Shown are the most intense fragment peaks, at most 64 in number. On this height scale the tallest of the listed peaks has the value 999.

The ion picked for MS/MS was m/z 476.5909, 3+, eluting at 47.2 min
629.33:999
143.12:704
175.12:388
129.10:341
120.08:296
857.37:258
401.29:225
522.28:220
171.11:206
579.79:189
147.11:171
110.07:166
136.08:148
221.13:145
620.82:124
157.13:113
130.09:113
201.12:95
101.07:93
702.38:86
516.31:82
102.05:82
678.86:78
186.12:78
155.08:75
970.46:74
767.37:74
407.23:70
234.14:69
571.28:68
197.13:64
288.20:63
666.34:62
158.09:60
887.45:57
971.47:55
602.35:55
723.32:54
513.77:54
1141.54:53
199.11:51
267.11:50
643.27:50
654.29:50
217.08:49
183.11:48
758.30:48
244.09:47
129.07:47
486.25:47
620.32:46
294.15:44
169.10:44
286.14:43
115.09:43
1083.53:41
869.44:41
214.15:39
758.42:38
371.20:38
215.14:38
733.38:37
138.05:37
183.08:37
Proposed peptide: AVVDRENQDLIR
Probability correct: 0.99
Modifications: none
Calculated monoisotopic mass: 1426.7528 Da
Precursor mass error: -1.4 ppm
From protein: ATAD3A_B (MEDL_49140, A0A8S3TS71)
Protein's organism: Mytilus edulis
Measured neutral mass: 1426.751 Da
Peak identities:
immonium Q	101.07
immonium E	102.05
a2	143.12
y1-NH3	158.09
b2	171.11
y1	175.12
EN internal	244.09
y2	288.20
y6-NH3²⁺	371.20
y3	401.29
y8-NH3²⁺	513.77
y4	516.31
y8²⁺	522.28
y9-NH3²⁺	571.28
y9²⁺	579.79
y10-H2O²⁺	620.32
y10-NH3²⁺	620.82
y10²⁺	629.33
y11²⁺	678.86
y6	758.42
y7-H2O	869.44
y7	887.45

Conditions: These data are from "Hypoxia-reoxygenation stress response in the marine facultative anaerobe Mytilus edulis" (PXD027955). The sample comes from Mytilus edulis. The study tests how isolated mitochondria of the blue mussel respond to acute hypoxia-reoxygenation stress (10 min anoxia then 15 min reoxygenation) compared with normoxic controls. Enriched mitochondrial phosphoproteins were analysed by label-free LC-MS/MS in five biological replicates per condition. Proteolysis was carried out with trypsin. Run on Q Exactive.